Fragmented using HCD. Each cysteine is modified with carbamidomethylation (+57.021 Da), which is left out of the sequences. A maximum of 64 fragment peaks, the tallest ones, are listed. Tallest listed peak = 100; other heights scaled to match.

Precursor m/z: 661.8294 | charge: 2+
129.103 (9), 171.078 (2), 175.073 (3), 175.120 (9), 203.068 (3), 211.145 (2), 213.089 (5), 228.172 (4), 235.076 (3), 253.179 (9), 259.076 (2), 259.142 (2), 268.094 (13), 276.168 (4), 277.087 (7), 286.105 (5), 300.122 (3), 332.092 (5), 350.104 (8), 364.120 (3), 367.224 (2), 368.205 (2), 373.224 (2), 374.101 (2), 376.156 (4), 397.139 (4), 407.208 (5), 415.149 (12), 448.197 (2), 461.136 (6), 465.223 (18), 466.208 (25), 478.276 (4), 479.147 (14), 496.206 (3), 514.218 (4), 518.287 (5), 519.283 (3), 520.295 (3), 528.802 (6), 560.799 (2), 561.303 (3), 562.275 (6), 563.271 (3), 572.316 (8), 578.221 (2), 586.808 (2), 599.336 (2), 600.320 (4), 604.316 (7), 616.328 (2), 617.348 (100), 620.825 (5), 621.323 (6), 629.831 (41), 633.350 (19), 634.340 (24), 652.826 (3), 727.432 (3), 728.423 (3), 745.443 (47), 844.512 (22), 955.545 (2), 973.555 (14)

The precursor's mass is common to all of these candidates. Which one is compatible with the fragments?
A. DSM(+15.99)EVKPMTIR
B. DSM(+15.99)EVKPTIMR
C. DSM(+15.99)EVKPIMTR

C, namely DSM(+15.99)EVKPIMTR. The matched b and y ions number 13 for A, 13 for B and 15 for C.

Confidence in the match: 99%
Identified fragments:
175.073  a_2
175.120  y_1
203.068  b_2
211.145  internal-PI
228.172  internal-VK
235.076  internal-SM(+15.99)
259.076  internal-M(+15.99)E-H2O
259.142  y_2-NH3
276.168  y_2
277.087  internal-M(+15.99)E
286.105  b_3-CH4SO
332.092  b_3-H2O
350.104  b_3
364.120  internal-SM(+15.99)E
373.224  y_6 2+
376.156  internal-M(+15.99)EV
407.208  y_3
415.149  b_4-CH4SO
461.136  b_4-H2O
478.276  y_8-H2O 2+
479.147  b_4
514.218  b_5-CH4SO
520.295  y_4
528.802  y_9-CH4SO 2+
560.799  y_9 2+
561.303  y_9 2+ iso1
572.316  y_10-CH4SO 2+
578.221  b_5
599.336  y_5-H2O
600.320  y_5-NH3
604.316  y_10 2+
617.348  y_5
629.831  parent-CH4SO 2+
652.826  parent-H2O 2+
727.432  y_6-H2O
728.423  y_6-NH3
745.443  y_6
844.512  y_7
955.545  y_8-H2O
973.555  y_8